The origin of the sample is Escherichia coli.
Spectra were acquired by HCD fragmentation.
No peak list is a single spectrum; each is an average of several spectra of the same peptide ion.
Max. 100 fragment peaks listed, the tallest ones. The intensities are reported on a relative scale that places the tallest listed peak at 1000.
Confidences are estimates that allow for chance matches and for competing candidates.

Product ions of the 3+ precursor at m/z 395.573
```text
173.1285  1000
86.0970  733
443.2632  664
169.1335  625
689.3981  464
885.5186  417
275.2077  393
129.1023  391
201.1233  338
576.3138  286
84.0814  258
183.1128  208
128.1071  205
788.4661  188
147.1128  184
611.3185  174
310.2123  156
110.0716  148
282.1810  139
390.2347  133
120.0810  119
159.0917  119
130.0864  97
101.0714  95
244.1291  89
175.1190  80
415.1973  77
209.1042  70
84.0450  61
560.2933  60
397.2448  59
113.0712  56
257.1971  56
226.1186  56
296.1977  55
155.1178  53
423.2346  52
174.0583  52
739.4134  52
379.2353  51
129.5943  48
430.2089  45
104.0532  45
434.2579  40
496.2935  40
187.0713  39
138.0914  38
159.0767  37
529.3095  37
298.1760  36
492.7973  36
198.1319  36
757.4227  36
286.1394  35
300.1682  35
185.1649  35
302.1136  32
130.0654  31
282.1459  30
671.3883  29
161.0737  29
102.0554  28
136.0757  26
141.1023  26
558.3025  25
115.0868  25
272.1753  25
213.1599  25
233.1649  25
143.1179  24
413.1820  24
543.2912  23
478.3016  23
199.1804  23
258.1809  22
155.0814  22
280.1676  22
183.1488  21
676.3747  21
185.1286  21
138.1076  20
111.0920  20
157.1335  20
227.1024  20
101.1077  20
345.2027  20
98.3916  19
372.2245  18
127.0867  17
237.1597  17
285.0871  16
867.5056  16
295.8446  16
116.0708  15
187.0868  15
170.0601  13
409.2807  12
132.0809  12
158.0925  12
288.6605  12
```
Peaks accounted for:
y1 +K 147.1128
y2 +K 275.2077
y2++ 138.1076
y3 +D 390.2347
y4 +W 576.3138
y4++ 288.6605
y5 +L 689.3981
y5++ 345.2027
y6 +V 788.4661
y7 +P 885.5186
y7++ 443.2632
y7+++ 295.8446
y8++ +V 492.7973
b2 +VT 201.1233
b4 +VP 397.2448
y1-H2O 129.1023
y1-NH3 130.0864
y2-H2O 257.1971
y2-NH3 258.1809
y2-NH3++ 129.5943
y3-H2O 372.2245
y4-H2O 558.3025
y5-H2O 671.3883
y7-H2O 867.5056
y7-H2O++ 434.2579
b2-H2O 183.1128
b3-H2O 282.1810
b4-H2O 379.2353
b5-H2O 478.3016
a2 173.1285
internal VL-CO 185.1649
internal VL 213.1599
internal DK 244.1291
internal LW-CO 272.1753
internal TVP-H2O 280.1676
internal VPV 296.1977
internal TVP 298.1760
internal LW 300.1682
internal WD 302.1136
internal PVL 310.2123
internal VPVL 409.2807
internal LWD 415.1973
internal WDK 430.2089
internal PVLW 496.2935
internal LWDK 543.2912
internal PVLWD 611.3185
internal PVLWDK 739.4134
immonium K-NH3 84.0814
immonium L/I 86.0970
immonium K 101.1077
immonium W 159.0917
Peptide matches:
#1 VTVPVLWDKK | 0.99
Molecular formula: C57H93N13O14 | Theoretical neutral mass: 1183.6965 Da | Share of listed intensity explained: 74% | Backbone bonds with an ion: 8 of 9 | Protein match: Glutathionyl-hydroquinone reductase YqjG (yqjG, P42620) | Residues: 131-140 | Taxon: Escherichia coli | Order not fixed by the main ion series: V1-T2